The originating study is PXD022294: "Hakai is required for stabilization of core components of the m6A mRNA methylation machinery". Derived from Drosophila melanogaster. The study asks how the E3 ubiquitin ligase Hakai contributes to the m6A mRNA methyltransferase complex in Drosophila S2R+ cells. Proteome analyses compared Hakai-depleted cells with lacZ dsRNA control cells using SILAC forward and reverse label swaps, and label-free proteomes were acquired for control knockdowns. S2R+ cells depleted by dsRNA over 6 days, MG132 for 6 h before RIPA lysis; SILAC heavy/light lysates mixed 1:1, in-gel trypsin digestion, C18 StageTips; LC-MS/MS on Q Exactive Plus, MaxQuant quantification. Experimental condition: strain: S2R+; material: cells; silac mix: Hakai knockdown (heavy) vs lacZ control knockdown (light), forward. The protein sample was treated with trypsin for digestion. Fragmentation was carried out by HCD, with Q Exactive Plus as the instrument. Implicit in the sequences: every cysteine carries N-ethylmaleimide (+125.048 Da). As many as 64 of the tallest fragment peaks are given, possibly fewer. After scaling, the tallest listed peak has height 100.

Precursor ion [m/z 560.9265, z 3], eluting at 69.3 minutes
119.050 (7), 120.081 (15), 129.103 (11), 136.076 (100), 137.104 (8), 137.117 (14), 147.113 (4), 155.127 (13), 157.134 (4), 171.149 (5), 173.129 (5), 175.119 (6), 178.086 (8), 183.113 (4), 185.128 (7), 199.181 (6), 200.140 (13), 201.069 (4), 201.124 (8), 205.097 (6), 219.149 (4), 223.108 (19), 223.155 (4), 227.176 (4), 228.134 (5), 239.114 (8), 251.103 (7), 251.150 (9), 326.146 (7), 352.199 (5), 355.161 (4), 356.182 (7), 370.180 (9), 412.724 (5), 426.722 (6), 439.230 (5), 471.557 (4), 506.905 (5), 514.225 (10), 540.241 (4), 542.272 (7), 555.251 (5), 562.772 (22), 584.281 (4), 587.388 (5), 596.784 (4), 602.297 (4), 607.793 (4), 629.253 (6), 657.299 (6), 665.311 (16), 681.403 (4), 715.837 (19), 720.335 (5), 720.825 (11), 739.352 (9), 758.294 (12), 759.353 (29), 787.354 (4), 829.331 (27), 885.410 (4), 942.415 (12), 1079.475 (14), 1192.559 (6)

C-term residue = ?
K, that is, lysine.

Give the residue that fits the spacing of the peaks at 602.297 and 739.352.
Observed 137.055, residue mass 137.059, matched to histidine (H).

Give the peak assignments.
155.127  y1
514.225  y3
629.253  y4
758.294  y5
829.331  y6
942.415  y7
1079.475  y8
540.241  y8^2
1192.559  y9
596.784  y9^2
665.311  y10^2
715.837  y11^2
759.353  y12^2
251.103  b2
602.297  b5
739.352  b6
370.180  b6^2
426.722  b7^2
584.281  b10^2
137.117  y1-18
223.108  a2
555.251  parent-17^3
157.134  int(LA-28)
185.128  int(LA)
223.155  int(HL-28)
239.114  int(TH)
251.150  int(HL)
326.146  int(STH)
352.199  int(THL)
439.230  int(STHL)
136.076  imm(Y)

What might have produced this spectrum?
{"YSTHLHLAEDCMK[Label:13C(6)15N(2)]": "confident, 99%"}

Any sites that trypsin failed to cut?
Missed cleavages: none.

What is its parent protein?
Protein ROP (Rop, Q07327), residues 353 to 365.

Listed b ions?
b2, b5, b6, b7 and b10.

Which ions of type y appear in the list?
y1, y3, y4, y5, y6, y7, y8, y9, y10, y11 and y12.